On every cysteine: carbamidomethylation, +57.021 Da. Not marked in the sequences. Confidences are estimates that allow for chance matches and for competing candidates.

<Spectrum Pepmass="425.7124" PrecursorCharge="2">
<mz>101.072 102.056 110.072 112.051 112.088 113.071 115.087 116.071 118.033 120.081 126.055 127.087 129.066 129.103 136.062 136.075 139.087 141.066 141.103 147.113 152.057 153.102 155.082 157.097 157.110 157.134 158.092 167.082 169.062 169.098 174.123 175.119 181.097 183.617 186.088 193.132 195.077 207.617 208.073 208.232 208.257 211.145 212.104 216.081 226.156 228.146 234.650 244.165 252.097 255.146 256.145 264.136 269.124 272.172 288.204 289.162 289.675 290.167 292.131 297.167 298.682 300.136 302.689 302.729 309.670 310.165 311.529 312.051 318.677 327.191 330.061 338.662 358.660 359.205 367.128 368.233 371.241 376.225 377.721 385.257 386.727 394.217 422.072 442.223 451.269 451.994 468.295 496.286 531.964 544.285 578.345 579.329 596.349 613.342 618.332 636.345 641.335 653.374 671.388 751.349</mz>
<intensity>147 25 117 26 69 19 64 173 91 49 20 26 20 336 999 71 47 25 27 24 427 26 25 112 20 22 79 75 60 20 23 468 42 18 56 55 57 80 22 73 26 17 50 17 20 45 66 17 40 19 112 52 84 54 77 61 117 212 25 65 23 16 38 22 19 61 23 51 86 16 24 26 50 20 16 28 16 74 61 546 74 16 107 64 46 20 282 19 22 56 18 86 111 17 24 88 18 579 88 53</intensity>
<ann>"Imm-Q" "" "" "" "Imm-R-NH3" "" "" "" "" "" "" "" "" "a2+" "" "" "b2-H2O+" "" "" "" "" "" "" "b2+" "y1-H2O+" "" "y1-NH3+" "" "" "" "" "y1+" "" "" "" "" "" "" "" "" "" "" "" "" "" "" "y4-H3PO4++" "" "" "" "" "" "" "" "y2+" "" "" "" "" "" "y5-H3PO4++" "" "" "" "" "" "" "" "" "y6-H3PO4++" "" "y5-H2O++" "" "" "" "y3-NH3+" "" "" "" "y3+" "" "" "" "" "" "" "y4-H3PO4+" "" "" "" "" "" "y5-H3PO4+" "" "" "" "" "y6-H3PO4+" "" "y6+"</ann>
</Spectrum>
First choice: VGQT[Phospho]PLR
P(correct): 99%
Mods: phosphorylation on T4; Monoisotopic mass: 849.4110 Da; Error: -0.8 ppm; Cleavages seen: 5 of 6; Measured neutral mass: 849.410 Da; Residues the ladder does not order: Q3-T4

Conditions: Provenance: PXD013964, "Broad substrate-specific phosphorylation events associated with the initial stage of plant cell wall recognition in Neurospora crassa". Sample: Neurospora crassa. Experimental condition: strain: FGSC 2489; genotype: wild type; medium: Vogel's salts, pre-grown on 2% sucrose; treatment: D-xylose; dose: 2 mM; time: 2 minute; extract: IMAC phosphopeptide enrichment. Protease used: trypsin. Source instrument: Q Exactive.